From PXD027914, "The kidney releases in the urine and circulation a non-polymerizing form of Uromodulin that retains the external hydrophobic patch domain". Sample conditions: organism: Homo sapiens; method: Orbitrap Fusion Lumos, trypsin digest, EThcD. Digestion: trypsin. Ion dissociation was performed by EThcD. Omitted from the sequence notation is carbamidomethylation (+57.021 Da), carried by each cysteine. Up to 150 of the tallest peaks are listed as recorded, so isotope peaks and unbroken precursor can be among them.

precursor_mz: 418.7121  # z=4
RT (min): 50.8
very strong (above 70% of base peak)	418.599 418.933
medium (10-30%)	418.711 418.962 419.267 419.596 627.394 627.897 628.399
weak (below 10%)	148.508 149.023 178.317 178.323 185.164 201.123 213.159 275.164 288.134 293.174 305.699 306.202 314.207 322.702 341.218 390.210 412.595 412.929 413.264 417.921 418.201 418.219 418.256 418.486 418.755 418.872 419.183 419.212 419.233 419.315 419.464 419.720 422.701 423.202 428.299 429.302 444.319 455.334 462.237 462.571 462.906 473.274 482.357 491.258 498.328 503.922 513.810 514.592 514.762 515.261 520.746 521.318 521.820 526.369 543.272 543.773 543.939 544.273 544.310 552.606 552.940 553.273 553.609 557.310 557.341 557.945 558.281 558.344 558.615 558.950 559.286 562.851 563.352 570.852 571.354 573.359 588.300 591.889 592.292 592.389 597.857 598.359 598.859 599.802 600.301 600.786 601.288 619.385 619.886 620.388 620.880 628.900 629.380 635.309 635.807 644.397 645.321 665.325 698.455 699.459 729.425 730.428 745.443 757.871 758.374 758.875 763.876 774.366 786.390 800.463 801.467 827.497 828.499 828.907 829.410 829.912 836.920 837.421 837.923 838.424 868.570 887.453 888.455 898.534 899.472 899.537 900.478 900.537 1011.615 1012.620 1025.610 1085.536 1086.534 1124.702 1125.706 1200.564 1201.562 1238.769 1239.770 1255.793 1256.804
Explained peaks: 288.13 (b2+), 418.71 (parent++++), 462.24 (y12+++), 462.57 (y12+++ 13C), 462.91 (y12+++ 13C2), 473.27 (z3+), 491.26 (c4+), 514.76 (c9++), 515.26 (c9++ 13C), 557.95 (parent+++), 588.30 (z4+), 599.80 (y10++), 600.30 (y10++ 13C), 600.79 (c11++), 601.29 (c11++ 13C), 635.31 (z11++), 635.81 (z11++ 13C), 645.32 (z5+), 757.87 (c13++), 758.37 (c13++ 13C), 758.88 (c13++ 13C2), 774.37 (z6+), 786.39 (c7+), 887.45 (z7+), 888.46 (z7+H+), 899.47 (c8+), 900.48 (c8+ 13C), 1085.54 (c10+), 1086.53 (c10+ 13C), 1200.56 (c11+), 1201.56 (c11+ 13C)
Candidate: TWVSASHLEGDKWR
Confidence: very strong, 99%
Other contenders: n/a
Elemental formula: C75H110N22O22; Theoretical neutral mass: 1670.8165 Da; Intensity explained: 11%; Bonds covered: 9 of 13; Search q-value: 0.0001; Observed mass: 1670.819 Da; Order not shown by the fragments: T1-W2, A5-H7, K12-W13